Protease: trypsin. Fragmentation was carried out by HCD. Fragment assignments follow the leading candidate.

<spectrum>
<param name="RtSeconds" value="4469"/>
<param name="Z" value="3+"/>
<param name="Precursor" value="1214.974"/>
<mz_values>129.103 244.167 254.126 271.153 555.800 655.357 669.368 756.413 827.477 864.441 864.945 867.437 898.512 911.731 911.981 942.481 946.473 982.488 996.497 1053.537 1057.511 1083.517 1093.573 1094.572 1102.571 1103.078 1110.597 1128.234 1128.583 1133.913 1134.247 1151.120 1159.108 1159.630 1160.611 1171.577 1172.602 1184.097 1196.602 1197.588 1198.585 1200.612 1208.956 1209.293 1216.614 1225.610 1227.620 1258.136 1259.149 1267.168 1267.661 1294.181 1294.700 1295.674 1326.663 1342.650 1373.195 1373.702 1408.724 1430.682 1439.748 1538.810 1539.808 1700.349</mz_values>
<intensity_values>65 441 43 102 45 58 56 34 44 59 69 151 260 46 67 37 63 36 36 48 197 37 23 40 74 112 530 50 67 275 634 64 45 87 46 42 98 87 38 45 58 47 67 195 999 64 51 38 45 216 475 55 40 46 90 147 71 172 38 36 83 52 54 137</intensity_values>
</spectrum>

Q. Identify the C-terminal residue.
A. K = lysine.

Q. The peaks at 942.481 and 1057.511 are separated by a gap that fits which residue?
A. Spacing 115.030 -> aspartate (D), residue mass 115.027.

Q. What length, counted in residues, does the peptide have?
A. It contains 33 residues.

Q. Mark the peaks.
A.
  244.167 y2
  827.477 y7
  898.512 y8
  1110.597 y10
  555.800 y10 2+
  1225.610 y11
  1326.663 y12
  1439.748 y13
  1538.810 y14
  1151.120 y21 2+
  271.153 b2
  669.368 b6
  756.413 b7
  942.481 b8
  1057.511 b9
  1227.620 b11
  1342.650 b12
  864.441 b16 2+
  996.497 b18 2+
  1102.571 b20 2+
  1159.108 b21 2+
  1267.168 b23 2+
  1373.195 b25 2+
  1408.724 b26 2+
  1700.349 b31 2+
  129.103 y1-H2O
  1093.573 y10-NH3
  254.126 b2-NH3
  1200.612 b22-H2O 2+
  1258.136 b23-H2O 2+
  1208.956 precursor-H2O 3+
  1209.293 precursor-NH3 3+
  864.945 b16 2+ 13C
  1103.078 b20 2+ 13C
  1267.661 b23 2+ 13C
  1373.702 b25 2+ 13C
  1539.808 y14 13C

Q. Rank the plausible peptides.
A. NRPTSISWDGLDSGKLYTLVLTDPDAPSRKDPK (confidence 99%)

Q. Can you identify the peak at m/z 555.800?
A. The peak at m/z 555.800 comes from y10 2+, that is, the last 10 residues (PDAPSRKDPK), charge 2+.

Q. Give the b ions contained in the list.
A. b2, b6, b7, b8, b9, b11, b12, b16, b18, b20, b21, b23, b25, b26 and b31.

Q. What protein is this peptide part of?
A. Phosphatidylethanolamine-binding protein 1 (PEBP1, P30086), residues 48 to 80.

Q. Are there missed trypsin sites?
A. Cleavage was missed after K15, R29 and K30, for a total of 3.